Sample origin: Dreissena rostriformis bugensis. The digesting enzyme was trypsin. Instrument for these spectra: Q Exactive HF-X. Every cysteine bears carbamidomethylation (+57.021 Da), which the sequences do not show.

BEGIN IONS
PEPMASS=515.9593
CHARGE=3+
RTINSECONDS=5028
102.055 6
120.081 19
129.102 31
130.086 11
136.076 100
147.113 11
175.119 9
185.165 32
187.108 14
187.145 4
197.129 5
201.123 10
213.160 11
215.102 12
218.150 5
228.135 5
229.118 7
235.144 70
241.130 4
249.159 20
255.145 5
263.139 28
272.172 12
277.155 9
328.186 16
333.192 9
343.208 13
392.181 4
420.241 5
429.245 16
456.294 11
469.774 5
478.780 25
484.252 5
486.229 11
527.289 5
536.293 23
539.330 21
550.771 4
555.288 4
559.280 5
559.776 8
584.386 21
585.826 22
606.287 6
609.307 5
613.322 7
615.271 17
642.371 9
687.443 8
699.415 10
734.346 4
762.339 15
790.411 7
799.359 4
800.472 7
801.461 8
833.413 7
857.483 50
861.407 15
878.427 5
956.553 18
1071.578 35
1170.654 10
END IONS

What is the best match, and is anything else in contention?
IYVVDVGTDKLAPR
Conf.: 99%
Could also be: none in contention

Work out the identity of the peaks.
136.076 = Imm-Y | 235.144 = int. YV-CO | 857.483 = y8 | 1071.578 = y10 | 263.139 = int. YV | 478.780 = y9^2+ | 536.293 = y10^2+ | 585.826 = y11^2+ | 584.386 = y5 | 249.159 = a2 | 956.553 = y9 | 429.245 = y8^2+ | 187.108 = int. VD-CO | 343.208 = y3 | 215.102 = int. VD | 272.172 = y2 | 456.294 = y4 | 699.415 = y6 | 1170.654 = y11 | 175.119 = y1 | 277.155 = b2 | 469.774 = y9-H2O^2+ | 527.289 = y10-H2O^2+ | 420.241 = y8-H2O^2+ | 255.145 = y2-NH3
Further peaks fit a co-eluting peptide: RVDDEFVKEVLAK (3+, m/z 516.62): 147.113 = y1 | 218.150 = y2 | 486.229 = b4 | 615.271 = b5 | 687.443 = y6 | 762.339 = b6 | 861.407 = b7